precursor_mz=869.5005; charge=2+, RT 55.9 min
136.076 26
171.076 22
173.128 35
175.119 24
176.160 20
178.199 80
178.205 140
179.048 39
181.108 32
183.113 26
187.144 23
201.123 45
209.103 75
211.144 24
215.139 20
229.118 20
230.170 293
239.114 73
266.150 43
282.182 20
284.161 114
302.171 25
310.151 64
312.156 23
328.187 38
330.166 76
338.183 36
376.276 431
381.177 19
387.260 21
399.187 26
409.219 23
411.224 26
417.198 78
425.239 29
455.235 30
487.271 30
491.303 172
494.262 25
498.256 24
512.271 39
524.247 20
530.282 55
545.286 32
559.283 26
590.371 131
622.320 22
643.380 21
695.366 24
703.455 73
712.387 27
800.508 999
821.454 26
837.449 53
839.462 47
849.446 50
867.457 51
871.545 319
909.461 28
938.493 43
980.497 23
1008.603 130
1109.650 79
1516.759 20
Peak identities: 173.13: a2 | 181.11: internal HA-CO | 183.11: b2-H2O | 187.14: internal TL-CO | 201.12: b2 | 209.10: internal HA | 211.14: internal PL | 215.14: internal TL | 229.12: internal LD | 230.17: tag ion | 239.11: internal TH | 282.18: internal APL | 284.16: b3-H2O | 302.17: b3 | 310.15: internal THA | 312.16: internal TLD-H2O | 328.19: internal LDV | 330.17: internal TLD | 338.18: internal VTH | 376.28: y1 | 409.22: internal VTHA | 417.20: internal STLD | 425.24: internal PLVD | 491.30: y2 | 512.27: b5-H2O | 530.28: b5 | 590.37: y3 | 703.46: y4 | 712.39: b7-H2O | 800.51: y5 | 839.46: a8 | 849.45: b8-H2O | 867.46: b8 | 871.55: y6 | 938.49: b9 | 1008.60: y7 | 1109.65: y8
Assignment: LSTLDVTHAPLVDK(+229.16) (confidence 90%) or LSTDLVTHAPLVDK(+229.16) (confidence 10%)
The order of two neighbouring residues is in doubt.
Formula: C75[13C]4H133N18[15N]O24; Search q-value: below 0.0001; Order taken from the database: L1-S2, L4-D5

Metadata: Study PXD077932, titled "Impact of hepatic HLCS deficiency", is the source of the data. Taxon: Mus musculus. Experimental condition: run type: fraction series; material: liver; genotype: Hlcs floxed; time: 24 h fasted; tmt mix: eGFP-injected control and iCre-injected Hlcs liver knockout; fraction: 13. Proteins were cut into peptides with trypsin. Acquisition: HCD on Orbitrap Fusion Lumos.